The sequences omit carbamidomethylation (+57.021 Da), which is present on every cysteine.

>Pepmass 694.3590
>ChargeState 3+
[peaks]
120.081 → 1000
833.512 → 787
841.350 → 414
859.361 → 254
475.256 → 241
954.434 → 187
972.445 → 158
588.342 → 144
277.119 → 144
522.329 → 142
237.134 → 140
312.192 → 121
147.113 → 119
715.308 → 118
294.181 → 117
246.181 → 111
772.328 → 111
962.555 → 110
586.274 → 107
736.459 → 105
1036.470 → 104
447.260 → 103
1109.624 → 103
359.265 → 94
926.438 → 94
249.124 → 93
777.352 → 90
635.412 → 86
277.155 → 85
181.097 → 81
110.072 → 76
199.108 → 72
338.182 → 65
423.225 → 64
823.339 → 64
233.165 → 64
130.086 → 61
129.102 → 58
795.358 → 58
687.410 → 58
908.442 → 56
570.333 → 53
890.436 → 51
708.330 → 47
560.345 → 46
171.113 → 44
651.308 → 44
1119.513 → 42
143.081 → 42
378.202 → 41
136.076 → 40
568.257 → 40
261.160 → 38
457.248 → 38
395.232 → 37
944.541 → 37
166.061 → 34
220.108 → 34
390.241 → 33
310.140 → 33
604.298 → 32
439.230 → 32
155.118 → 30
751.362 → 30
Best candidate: VHTTM(+15.99)EGSLFEPTLYIVK - 50% or VHTTM(+15.99)EGSLFEPTLYLVK - 50%
Leucine and isoleucine cannot be told apart here.
Precursor neutral mass: 2080.055 Da
Peak assignments for the first candidate:
120.08: immonium F
833.51: y7+
841.35: b8-H2O+
859.36: b8+
475.26: internal-PTLY
954.43: b9-H2O+
972.45: b9+
588.34: internal-PTLYI
277.12: internal-FE
522.33: y4+
237.13: b2+
312.19: internal-PTL
147.11: y1+
715.31: b6+
294.18: internal-PTL-H2O
246.18: y2+
772.33: b7+
962.56: y8+
736.46: y6+
1109.62: y9+
359.27: y3+
249.12: internal-FE-CO
635.41: y5+
277.16: internal-LY
181.10: internal-PT-H2O
110.07: immonium H
199.11: internal-PT
338.18: b3+
233.17: internal-LF-CO
130.09: y1-NH3+
129.10: y1-H2O+
795.36: b8-CH4SO+
687.41: internal-PTLYIV
908.44: b9-CH4SO+
708.33: b7-CH4SO+
171.11: internal-PT-CO
651.31: b6-CH4SO+
1119.51: b10+
378.20: internal-TLY
136.08: immonium Y
568.26: b5-H2O+
261.16: internal-LF
944.54: y8-H2O+
390.24: internal-LYI
439.23: b4+

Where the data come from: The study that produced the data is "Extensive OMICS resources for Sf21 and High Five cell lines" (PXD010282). The study's record names Spodoptera frugiperda and Trichoplusia ni. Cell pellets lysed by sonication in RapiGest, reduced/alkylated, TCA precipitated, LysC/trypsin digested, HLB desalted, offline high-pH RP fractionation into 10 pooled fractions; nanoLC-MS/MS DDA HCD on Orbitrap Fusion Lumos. Recorded for this sample: strain: Sf21; material: cells; extract: tryptic peptides, high pH reversed-phase prefractionated; method: MaxQuant Andromeda peak list, HCD FTMS. Enzyme: trypsin. Where isotope peaks gave a fragment's charge, it was converted to its singly charged m/z.